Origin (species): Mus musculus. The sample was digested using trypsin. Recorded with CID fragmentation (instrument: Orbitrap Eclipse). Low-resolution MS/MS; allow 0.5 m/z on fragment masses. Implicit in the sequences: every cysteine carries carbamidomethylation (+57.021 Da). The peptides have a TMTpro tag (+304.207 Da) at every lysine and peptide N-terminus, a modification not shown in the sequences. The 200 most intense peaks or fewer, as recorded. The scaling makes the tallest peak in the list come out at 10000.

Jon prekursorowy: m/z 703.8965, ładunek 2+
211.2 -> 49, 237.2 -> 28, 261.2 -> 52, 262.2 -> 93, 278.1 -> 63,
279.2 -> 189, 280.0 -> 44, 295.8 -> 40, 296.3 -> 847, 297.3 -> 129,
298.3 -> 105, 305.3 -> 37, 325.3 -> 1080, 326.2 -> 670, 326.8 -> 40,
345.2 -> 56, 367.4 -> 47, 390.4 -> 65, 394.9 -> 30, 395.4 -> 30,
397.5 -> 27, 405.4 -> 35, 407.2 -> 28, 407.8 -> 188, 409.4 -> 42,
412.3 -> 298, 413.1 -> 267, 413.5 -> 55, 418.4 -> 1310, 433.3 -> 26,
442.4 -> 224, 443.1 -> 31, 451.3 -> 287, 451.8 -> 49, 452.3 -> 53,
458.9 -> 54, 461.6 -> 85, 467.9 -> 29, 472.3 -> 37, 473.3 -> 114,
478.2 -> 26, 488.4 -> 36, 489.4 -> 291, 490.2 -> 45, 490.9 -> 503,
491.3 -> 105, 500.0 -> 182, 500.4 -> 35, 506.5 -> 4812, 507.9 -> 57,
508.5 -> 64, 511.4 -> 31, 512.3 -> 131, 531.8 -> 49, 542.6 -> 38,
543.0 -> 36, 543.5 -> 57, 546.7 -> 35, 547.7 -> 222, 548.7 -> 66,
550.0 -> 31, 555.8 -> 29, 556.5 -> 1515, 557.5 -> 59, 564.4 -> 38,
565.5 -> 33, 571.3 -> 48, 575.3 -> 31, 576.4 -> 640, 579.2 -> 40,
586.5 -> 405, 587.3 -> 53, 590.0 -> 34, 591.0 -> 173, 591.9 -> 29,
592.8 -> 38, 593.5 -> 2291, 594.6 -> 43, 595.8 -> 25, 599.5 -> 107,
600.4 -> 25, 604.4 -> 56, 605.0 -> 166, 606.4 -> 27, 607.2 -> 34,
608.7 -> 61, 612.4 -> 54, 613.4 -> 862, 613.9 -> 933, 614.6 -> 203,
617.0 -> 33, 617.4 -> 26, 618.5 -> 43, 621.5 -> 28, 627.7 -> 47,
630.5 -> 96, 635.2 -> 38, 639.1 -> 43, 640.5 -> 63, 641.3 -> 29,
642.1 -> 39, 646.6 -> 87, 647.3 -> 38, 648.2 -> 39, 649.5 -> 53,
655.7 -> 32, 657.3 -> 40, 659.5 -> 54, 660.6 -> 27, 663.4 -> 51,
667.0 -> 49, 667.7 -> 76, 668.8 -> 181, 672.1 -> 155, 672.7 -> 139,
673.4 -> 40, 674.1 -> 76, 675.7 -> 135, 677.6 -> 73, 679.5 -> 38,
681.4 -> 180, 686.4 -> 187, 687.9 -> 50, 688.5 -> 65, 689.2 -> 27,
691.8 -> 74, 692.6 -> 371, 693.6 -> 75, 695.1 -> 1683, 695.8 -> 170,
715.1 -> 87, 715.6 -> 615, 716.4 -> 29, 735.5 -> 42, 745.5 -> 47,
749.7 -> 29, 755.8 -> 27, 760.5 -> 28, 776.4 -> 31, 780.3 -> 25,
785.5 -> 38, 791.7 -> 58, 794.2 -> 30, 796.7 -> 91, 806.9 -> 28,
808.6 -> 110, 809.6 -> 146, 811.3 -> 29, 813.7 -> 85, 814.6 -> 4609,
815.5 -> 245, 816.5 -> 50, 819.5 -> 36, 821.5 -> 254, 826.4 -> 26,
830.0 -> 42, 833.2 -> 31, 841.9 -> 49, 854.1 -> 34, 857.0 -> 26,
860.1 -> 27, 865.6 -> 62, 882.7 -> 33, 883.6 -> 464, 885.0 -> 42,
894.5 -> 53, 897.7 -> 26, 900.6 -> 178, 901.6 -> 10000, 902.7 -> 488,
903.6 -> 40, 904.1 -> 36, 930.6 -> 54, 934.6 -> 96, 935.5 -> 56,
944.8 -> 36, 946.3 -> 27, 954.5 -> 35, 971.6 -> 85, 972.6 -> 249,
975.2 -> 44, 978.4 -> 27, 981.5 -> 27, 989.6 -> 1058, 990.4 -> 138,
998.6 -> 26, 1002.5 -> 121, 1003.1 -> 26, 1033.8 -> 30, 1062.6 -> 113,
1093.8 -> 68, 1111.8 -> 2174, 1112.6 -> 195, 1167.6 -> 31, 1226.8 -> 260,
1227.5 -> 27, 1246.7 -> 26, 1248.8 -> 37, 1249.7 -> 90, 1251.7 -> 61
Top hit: LPAEVSPINY
Match confidence: secure
Elemental formula: C59[13C]7H104N12[15N]2O19
Calculated mass: 1405.7778 Da
Precursor error: +0.5 ppm
Share of listed intensity explained: 66%
Cleavages seen: 6 of 9
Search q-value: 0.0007
Protein: Puromycin-sensitive aminopeptidase (Npepps, Q11011)
Residues: 55-64
Protein's organism: Mus musculus
Peak identities: 296.3: y(2)+; 506.5: y(4)+; 593.5: y(5)+; 692.6: y(6)+; 821.5: y(7)+; 989.6: y(9)+; 418.4: b(1)+; 586.5: b(3)+; 715.6: b(4)+; 814.6: b(5)+; 901.6: b(6)+; 1111.8: b(8)+; 489.4: y(4)-NH3+; 576.4: y(5)-NH3+; 972.6: y(9)-NH3+; 883.6: b(6)-H2O+; 695.1: precursor-H2O++; 490.2: y(4)-NH3+ 13C; 587.3: b(3)+ 13C; 594.6: y(5)+ 13C; 693.6: y(6)+ 13C; 815.5: b(5)+ 13C; 902.7: b(6)+ 13C; 990.4: y(9)+ 13C; 1112.6: b(8)+ 13C